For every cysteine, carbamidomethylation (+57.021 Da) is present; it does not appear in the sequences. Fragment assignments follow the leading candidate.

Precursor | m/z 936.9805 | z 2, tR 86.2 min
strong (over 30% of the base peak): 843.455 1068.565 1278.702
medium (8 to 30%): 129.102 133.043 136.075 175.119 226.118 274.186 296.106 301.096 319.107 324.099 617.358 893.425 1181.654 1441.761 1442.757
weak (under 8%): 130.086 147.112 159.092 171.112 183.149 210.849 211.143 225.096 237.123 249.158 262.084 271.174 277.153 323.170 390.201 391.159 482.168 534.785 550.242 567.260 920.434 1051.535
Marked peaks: y11 1278.702; y9 1068.565; y7 843.455; Y immonium 136.075; int PQ 226.118; int CY-28 296.106; y1 175.119; y2 274.186; y10 1181.654; y12 isotope 1442.757; y12 1441.761; int GTC 319.107; int GTC-18 301.096; int CY 324.099; y5 617.358; C(cam) immonium 133.043; int PL 211.143; y9^2+ 534.785; y9-17 1051.535; int PL-28 183.149; b2 171.112; int GTCY 482.168; int PQP 323.170; int TC 262.084
Rank 1: IGTCYPLPQPETIEVR
Posterior probability: 0.99
Molecular formula: C83H133N21O26S
Mass error: +0.7 ppm
Explained intensity: 78%
Backbone bonds with an ion: 9 of 15
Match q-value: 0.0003
Observed mass: 1871.946 Da
Residues the ladder does not order: I1-G2, T3-C4, P8-Q9, P10-E11, T12-E14

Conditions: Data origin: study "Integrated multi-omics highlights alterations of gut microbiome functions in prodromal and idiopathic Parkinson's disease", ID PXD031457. The sample: organism: human gut metagenome; material: feces. The digestion used trypsin. Instrument = Q Exactive HF.